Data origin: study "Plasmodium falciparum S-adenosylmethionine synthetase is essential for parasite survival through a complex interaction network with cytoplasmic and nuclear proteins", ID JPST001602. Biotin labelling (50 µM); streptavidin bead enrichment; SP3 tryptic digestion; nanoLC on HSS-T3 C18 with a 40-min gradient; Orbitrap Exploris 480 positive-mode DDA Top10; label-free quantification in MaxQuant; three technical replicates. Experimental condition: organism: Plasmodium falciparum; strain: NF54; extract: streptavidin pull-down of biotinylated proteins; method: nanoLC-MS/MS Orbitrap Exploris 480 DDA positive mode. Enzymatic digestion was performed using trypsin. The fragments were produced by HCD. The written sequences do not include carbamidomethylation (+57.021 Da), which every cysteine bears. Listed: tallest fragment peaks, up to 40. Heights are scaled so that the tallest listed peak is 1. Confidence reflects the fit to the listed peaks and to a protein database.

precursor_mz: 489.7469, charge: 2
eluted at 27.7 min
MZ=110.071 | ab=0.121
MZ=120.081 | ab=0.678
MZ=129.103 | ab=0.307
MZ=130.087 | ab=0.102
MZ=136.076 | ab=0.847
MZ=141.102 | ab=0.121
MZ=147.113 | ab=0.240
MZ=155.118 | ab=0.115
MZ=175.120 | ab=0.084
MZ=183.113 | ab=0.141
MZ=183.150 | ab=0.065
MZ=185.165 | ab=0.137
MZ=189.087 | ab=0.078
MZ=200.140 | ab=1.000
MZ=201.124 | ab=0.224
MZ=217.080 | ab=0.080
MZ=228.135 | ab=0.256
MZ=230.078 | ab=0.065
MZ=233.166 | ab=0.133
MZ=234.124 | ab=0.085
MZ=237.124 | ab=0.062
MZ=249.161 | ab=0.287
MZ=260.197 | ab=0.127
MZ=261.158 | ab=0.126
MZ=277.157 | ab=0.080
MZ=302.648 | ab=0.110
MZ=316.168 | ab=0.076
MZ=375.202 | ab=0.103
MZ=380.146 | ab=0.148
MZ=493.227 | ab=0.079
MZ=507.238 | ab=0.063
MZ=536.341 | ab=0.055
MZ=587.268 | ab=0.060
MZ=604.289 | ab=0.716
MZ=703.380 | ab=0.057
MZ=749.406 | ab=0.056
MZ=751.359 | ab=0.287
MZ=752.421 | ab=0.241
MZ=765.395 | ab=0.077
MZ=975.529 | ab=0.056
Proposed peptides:
  NLFPSMNR (0.95)
PTMs: none
Elemental formula: C42H67N13O12S
Theoretical neutral mass: 977.4753 Da
Share of listed intensity explained: 43%
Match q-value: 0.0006
Measured neutral mass: 977.479 Da
Order taken from the database: N1-L2, S5-N7
Peak assignments: 120.081 (imm(F)), 175.120 (y1), 200.140 (a2), 228.135 (b2), 302.648 (y5²⁺), 375.202 (b3), 507.238 (y4), 587.268 (y5-NH3), 604.289 (y5), 751.359 (y6)